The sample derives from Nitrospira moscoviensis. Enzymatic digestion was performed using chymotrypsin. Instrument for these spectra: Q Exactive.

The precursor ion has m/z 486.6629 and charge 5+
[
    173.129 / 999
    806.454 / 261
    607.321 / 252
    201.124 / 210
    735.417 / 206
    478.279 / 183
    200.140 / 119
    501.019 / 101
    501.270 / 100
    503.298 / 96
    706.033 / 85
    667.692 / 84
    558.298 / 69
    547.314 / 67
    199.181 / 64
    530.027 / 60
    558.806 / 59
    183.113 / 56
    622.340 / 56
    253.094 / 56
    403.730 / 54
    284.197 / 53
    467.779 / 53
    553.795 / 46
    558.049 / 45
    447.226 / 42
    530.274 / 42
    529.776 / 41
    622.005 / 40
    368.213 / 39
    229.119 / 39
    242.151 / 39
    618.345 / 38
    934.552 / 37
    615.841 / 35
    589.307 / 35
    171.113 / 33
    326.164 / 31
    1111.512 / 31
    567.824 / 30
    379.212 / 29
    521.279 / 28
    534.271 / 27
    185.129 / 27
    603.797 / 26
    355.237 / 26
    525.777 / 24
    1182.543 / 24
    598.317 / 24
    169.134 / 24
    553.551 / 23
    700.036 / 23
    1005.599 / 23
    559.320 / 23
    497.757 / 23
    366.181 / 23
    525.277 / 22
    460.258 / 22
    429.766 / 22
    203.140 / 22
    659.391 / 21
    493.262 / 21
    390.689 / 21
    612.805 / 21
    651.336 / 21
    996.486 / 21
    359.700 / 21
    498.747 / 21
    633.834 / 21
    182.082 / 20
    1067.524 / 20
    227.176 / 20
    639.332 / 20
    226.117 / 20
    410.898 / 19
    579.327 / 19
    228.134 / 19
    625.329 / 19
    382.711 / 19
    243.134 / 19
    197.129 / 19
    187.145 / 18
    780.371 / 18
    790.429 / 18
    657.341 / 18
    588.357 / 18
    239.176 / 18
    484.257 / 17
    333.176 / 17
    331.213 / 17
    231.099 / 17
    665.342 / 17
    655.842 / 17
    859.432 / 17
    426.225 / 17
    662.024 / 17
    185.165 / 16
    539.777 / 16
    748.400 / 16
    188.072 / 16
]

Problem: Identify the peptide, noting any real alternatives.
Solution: SLLDHERIETTEAKAKEVRGF (very high)

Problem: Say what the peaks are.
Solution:
y3: 379.212
y4: 478.279
y5: 607.321
y6: 735.417
y6++: 368.213
y7: 806.454
y7++: 403.730
y8: 934.552
y8++: 467.779
y9++: 503.298
y10++: 567.824
y11++: 618.345
y16+++: 622.005
y17+++: 667.692
y18+++: 706.033
b2: 201.124
b7++: 426.225
y5-H2O: 589.307
y6-NH3++: 359.700
b2-H2O: 183.113
b11-H2O++: 639.332
a2: 173.129
int LL-CO: 199.181
int AK: 200.140
int LL: 227.176
int LD: 229.119
int ET: 231.099
int IE: 243.134
int DH: 253.094
int LDH: 366.181
y16+++ isotope: 622.340

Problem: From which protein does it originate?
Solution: Large ribosomal subunit protein bL17 (rplQ, A0A0K2GAN0), residues 27 to 47.

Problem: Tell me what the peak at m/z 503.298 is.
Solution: The peak at m/z 503.298 belongs to y9++, i.e. the last 9 residues (AKAKEVRGF), charge 2+.

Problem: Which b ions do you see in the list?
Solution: b2 and b7.

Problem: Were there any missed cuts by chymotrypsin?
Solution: 2 missed, following L2 and L3.